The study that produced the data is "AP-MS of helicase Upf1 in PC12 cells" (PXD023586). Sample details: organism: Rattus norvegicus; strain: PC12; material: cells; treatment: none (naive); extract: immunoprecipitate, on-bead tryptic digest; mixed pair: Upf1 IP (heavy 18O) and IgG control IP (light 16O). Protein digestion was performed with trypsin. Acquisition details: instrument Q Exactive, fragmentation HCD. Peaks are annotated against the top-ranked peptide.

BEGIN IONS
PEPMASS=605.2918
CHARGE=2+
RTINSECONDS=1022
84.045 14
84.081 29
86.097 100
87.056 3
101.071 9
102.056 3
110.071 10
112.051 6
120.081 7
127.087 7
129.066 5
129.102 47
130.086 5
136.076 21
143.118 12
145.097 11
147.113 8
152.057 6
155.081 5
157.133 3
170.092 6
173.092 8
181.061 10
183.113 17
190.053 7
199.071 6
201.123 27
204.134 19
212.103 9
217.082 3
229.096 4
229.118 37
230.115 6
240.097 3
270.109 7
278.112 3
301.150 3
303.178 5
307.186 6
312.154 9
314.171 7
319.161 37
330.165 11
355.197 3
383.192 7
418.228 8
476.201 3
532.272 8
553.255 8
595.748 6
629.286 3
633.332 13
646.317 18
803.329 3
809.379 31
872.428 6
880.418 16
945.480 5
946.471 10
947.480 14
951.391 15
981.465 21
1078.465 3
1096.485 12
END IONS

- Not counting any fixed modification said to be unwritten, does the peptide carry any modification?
  Yes, modified as follows: deamidation on N9.

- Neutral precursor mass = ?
  With 1.00728 as the proton mass, (m/z − 1.00728) × 2 = 1208.569 Da.

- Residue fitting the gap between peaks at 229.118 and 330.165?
  The gap is 101.047, which matches threonine (T), residue mass 101.048.

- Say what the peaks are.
  147.11 [y1] | 204.13 [y2] | 319.16 [y3] | 418.23 [y4] | 532.27 [y5] | 646.32 [y6] | 809.38 [y7] | 880.42 [y8] | 981.47 [y9] | 1096.49 [y10] | 229.12 [b2] | 330.17 [b3] | 129.10 [y1-H2O] | 130.09 [y1-NH3] | 301.15 [y3-H2O] | 629.29 [y6-NH3] | 312.15 [b3-H2O] | 383.19 [b4-H2O] | 201.12 [a2] | 145.10 [int TA-CO] | 155.08 [int TA-H2O] | 173.09 [int TA] | 199.07 [int DT-H2O] | 217.08 [int DT] | 278.11 [int YN] | 84.08 [immonium K-NH3] | 86.10 [immonium L/I] | 87.06 [immonium N] | 136.08 [immonium Y]

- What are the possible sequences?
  {"IDTAYNNVN(+0.98)GK": 0.99}

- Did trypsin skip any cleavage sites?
  None present.